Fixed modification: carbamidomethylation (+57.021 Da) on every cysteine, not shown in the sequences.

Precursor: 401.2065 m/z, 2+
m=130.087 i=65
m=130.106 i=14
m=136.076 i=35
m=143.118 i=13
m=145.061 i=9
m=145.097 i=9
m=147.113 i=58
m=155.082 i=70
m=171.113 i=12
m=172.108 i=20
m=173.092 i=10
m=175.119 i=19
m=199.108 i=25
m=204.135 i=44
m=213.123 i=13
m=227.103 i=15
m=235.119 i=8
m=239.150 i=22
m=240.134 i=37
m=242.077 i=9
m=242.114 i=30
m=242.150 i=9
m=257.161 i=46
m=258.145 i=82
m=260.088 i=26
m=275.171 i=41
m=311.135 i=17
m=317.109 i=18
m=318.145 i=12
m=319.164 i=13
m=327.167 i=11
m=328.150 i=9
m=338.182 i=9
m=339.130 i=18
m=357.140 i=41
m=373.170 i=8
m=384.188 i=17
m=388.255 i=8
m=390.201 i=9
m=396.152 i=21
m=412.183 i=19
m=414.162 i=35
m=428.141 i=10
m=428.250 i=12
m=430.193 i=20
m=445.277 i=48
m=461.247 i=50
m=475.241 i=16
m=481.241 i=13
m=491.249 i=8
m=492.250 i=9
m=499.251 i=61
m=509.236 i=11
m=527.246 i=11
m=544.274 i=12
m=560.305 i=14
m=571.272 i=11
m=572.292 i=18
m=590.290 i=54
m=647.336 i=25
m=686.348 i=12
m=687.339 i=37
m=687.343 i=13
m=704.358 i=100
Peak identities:
147.113 → y1
275.171 → y2
388.255 → y3
445.277 → y4
560.305 → y5
647.336 → y6
704.358 → y7
155.082 → b2
242.114 → b3
357.140 → b4
414.162 → b5
527.246 → b6
130.087 → y1-NH3
257.161 → y2-H2O
258.145 → y2-NH3
428.250 → y4-NH3
686.348 → y7-H2O
339.130 → b4-H2O
396.152 → b5-H2O
509.236 → b6-H2O
499.251 → a6
143.118 → int GL-CO
145.061 → int GS
171.113 → int GL
242.077 → int GSD-H2O
242.150 → int LQ
260.088 → int GSD
317.109 → int GSDG
373.170 → int SDGL
Possible sequences:
  PGSDGLQK (90%)
Modifications: none; Elemental formula: C33H56N10O13; Calculated monoisotopic mass: 800.4028 Da; Precursor error: -5.5 ppm; Explained intensity: 58%; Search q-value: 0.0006; Residues whose order the peaks leave open: none

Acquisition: Sample origin: Equus caballus. Sample conditions: material: synovial fluid; health: osteoarthritis; extract: ProteoMiner low-abundance protein enrichment, on-bead tryptic digest. Protein digestion was performed with trypsin. The instrument in this experiment was Q Exactive.